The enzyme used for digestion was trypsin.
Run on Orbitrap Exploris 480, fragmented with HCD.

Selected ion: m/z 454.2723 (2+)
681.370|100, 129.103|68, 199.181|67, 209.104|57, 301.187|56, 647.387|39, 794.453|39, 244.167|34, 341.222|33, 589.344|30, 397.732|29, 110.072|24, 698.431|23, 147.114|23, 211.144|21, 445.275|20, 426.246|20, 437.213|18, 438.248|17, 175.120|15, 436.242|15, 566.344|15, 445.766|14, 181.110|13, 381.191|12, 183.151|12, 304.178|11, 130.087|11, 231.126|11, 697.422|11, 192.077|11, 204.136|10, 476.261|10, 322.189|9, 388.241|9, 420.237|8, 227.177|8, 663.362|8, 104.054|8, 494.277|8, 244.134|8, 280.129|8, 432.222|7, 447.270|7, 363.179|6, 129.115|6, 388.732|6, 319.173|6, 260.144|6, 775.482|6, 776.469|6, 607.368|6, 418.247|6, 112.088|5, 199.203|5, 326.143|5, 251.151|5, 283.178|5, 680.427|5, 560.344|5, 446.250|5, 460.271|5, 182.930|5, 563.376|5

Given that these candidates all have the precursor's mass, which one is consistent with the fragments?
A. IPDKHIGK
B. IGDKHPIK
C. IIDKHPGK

C, i.e. IIDKHPGK. How many b and y ions does each candidate match? 5 for A, 3 for B and 11 for C.

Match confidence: 99%
Ions assigned: 110.072 (immonium H) | 129.103 (y1-H2O+) | 130.087 (y1-NH3+) | 147.114 (y1+) | 199.181 (a2+) | 204.136 (y2+) | 227.177 (b2+) | 283.178 (y3-H2O+) | 301.187 (y3+) | 304.178 (b5++) | 381.191 (DKH internal) | 388.732 (y7-H2O++) | 397.732 (y7++) | 420.237 (y4-H2O+) | 438.248 (y4+) | 445.275 (precursor-H2O++) | 445.766 (precursor-NH3++) | 494.277 (IDKH internal) | 566.344 (y5+) | 589.344 (b5-H2O+) | 607.368 (b5+) | 663.362 (y6-H2O+) | 681.370 (y6+) | 794.453 (y7+)